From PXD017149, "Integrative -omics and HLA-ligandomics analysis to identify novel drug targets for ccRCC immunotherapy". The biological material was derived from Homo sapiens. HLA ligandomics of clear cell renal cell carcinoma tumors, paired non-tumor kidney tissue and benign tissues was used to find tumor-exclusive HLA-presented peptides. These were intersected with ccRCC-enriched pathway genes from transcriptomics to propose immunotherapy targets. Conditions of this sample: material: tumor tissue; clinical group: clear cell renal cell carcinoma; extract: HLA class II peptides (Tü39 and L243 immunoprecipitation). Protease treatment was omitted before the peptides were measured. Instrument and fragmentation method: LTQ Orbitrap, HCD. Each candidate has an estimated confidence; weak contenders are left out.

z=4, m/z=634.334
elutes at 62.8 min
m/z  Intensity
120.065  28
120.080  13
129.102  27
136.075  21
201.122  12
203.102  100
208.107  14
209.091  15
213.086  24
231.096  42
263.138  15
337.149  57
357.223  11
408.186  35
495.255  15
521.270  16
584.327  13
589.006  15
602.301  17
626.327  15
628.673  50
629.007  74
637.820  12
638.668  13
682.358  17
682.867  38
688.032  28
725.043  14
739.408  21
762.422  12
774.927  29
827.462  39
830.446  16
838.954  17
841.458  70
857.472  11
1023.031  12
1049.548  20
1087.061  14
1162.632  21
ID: SLRPKDYEVDATLKSLNNQIET [probable, 90%]
Elemental formula: C109H180N30O39
Matched intensity: 21%
Bonds covered: 8 of 21
Protein's organism: Homo sapiens
Observed mass: 2533.307 Da
Residues the ladder does not order: S1-L2, P4-E8, V9-D10, T12-N18, I20-E21
Peak annotations: y(1) (120.065) | b(2) (201.122) | b(3) (357.223) | b(8)++ (495.255) | b(10)++ (602.301) | b(11)++ (637.820) | b(18)++ (1023.031) | b(18)+++ (682.358) | b(19)++ (1087.061) | b(19)+++ (725.043) | y(2)-H2O (231.096) | immonium Y (136.075)